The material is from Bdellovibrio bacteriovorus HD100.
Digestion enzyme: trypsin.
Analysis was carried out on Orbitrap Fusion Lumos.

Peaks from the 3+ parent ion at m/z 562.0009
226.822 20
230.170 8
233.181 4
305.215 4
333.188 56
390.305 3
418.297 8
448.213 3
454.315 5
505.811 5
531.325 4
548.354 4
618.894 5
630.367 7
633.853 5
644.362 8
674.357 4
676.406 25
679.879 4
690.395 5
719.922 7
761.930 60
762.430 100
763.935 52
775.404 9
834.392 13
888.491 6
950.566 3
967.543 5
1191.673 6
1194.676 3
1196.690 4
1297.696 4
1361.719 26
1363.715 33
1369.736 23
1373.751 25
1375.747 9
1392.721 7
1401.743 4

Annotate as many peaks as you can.
305.22: intact tag; 333.19: y3; 390.31: a1; 418.30: b1; 448.21: y4; 454.32: b3++; 618.89: b6++; 633.85: y9++; 676.41: b7++; 719.92: b8++; 834.39: y8

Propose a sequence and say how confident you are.
1. [TMTpro]-LK[TMTpro]GSEIDSAR [confident, 99%]

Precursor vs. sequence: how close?
Theory gives m/z 562.0010; the error is then -0.2 ppm.

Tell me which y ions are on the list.
y3, y4, y8 and y9.